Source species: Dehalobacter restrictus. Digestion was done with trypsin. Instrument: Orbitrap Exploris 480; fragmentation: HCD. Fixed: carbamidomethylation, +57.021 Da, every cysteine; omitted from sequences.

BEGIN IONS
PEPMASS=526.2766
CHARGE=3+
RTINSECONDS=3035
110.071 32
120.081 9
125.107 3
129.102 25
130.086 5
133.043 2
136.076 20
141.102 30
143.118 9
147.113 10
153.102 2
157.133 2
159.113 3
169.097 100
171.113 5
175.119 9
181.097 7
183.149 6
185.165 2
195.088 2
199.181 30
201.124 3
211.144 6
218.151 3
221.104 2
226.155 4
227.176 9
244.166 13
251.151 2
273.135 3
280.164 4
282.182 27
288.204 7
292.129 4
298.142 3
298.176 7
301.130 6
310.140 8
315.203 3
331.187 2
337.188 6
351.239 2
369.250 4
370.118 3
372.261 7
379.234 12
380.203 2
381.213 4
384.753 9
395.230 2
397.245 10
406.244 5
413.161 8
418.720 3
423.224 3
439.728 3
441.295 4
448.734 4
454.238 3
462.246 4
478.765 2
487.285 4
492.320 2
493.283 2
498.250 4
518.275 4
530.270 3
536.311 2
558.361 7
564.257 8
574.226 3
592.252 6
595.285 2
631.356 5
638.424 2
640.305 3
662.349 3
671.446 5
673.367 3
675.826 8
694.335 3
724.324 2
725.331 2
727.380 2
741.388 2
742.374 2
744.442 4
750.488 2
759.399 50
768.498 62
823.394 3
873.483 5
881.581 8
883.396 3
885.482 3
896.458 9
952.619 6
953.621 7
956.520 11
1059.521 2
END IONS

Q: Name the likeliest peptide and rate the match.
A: LIAGYYHPTSGEIR
Assignment confidence: almost certain, 99%

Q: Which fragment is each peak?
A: imm H 110.071, imm Y 136.076, y1 175.119, a2 199.181, b2 227.176, y2 288.204, AGY internal 292.129, y7++ 380.203, y8-H2O++ 439.728, y8++ 448.734, y9++ 530.270, y11++ 640.305, y6 662.349, y12++ 675.826, y7-H2O 741.388, y7-NH3 742.374, y7 759.399, y8 896.458, y9 1059.521

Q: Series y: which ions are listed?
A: y1, y2, y6, y7, y8, y9, y11 and y12.

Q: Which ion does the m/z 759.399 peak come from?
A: m/z 759.399 is y7: the last 7 residues (PTSGEIR), charge 1+.

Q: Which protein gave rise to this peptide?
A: ATP-binding cassette domain-containing protein (GQ588_03945, A0A857DPJ3), residues 25 to 38.

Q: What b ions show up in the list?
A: b2.